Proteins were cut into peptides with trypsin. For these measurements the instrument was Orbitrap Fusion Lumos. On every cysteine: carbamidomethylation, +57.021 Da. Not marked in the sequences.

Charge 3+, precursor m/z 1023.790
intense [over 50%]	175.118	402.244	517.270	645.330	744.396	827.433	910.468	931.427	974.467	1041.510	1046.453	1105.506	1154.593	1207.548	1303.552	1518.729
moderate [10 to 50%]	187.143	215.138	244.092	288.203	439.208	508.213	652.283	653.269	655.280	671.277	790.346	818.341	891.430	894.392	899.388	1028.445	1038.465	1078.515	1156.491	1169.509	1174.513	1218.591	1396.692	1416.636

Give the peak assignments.
175.118 -> y1 +R, 288.203 -> y2 +L, 402.244 -> y3 +N, 517.270 -> y4 +D, 645.330 -> y5 +Q, 744.396 -> y6 +V, 891.430 -> y7 +M[Oxidation], 1038.465 -> y8 +M[Oxidation], 1169.509 -> y9 +M, 439.208 -> b4, 655.280 -> b6 +TD, 818.341 -> b7 +Y, 931.427 -> b8 +L, 1046.453 -> b9 +D, 1174.513 -> b10 +Q, 1303.552 -> b11 +E, 652.283 -> b11^2, 1416.636 -> b12 +L, 894.392 -> b16^2, 827.433 -> y7-CH4SO, 974.467 -> y8-CH4SO, 1105.506 -> y9-CH4SO, 1218.591 -> y10-CH4SO, 1028.445 -> b9-H2O, 1156.491 -> b10-H2O, 790.346 -> a7, 244.092 -> internal DQ, 508.213 -> internal PGHTD, 671.277 -> internal PGHTDY

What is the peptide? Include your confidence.
1. FPGHTDYLDQELEGNALMM[Oxidation]M[Oxidation]VQDNLR [95%]
2. FPGHTDYLDQELEGNALM[Oxidation]MM[Oxidation]VQDNLR [5%]